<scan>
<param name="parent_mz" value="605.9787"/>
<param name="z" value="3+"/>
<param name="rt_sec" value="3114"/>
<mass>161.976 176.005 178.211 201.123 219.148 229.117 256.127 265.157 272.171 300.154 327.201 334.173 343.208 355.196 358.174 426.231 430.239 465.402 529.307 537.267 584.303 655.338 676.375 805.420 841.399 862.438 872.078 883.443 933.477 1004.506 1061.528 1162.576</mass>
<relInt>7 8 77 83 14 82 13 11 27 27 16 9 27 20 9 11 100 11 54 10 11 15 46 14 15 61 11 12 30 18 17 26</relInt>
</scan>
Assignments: y2 +PR = 272.17, y3 +A = 343.21, y4 +S = 430.24, y5 +V = 529.31, y5++ = 265.16, y6 +F = 676.38, y7 +E = 805.42, y8 +G = 862.44, y9 +A = 933.48, y10 +A = 1004.51, y11 +G = 1061.53, y12 +T = 1162.58, b2 +DL = 229.12, b3 +A = 300.15, b10 = 883.44, b6-H2O = 537.27, a2 = 201.12, internal-APS = 256.13, internal-FVS = 334.17, internal-PSAV = 355.20
Candidate peptides:
* DLAPSAVTGAAGEFVSAPR | 99%
PTMs: none | Theoretical neutral mass: 1814.9163 Da | Intensity explained: 77% | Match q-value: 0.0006 | Organism: Mycolicibacterium smegmatis | Cleavage: one end was not made by the enzyme | Stretches of unproven order: D1-L2, P4-V7, P18-R19

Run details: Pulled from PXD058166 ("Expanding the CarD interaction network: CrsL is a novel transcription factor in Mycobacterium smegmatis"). Sampled organism(s): Mycolicibacterium smegmatis. Digestion: trypsin. Spectra were recorded on Orbitrap Fusion Lumos using HCD fragmentation.